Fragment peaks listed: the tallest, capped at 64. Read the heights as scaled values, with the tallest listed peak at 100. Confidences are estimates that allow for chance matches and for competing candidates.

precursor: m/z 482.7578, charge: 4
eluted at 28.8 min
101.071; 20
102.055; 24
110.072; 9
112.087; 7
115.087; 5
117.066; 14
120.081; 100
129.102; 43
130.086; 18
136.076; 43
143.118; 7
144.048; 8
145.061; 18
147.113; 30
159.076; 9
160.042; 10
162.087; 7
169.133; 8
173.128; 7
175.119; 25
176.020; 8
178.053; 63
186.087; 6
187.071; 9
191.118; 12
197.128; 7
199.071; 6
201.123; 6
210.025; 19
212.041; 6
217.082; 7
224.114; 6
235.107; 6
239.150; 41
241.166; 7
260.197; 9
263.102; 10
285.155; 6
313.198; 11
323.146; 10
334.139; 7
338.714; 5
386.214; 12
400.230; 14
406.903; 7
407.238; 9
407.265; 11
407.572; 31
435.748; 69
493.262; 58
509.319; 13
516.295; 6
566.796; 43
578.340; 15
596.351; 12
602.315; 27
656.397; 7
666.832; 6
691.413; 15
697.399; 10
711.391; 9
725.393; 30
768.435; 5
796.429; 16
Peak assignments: imm. F (120.081) | y8++ (435.748) | y9++ (493.262) | y10++ (566.796) | a1 (129.102) | b6 (725.393) | y11++ (602.315) | y1 (175.119) | imm. E (102.055) | b7 (796.429) | b5-H2O (578.340) | y7++ (400.230) | b4 (509.319) | y3 (386.214) | b5 (596.351) | b2 (313.198) | a6 (697.399) | internal-FD (263.102) | internal-DA (187.071) | internal-AS (159.076) | y6-NH3 (711.391) | internal-PV-CO (169.133) | internal-AFD (334.139) | imm. R-NH3 (112.087) | internal-SE (217.082) | internal-PV (197.128) | internal-FD-CO (235.107) | internal-SE-H2O (199.071) | y12++ (666.832) | a7 (768.435)
Possible sequences:
#1 [Carbamidomethyl]-VRPVSEAFDAASVRPNR	60%
#2 another sequence or form	40%

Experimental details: Sample source (organism): Macrostomum lignano. Experimental condition: strain: DV1; material: adhesive footprints. Protein cleavage by trypsin. Mass spectrometer Q Exactive, fragmentation HCD.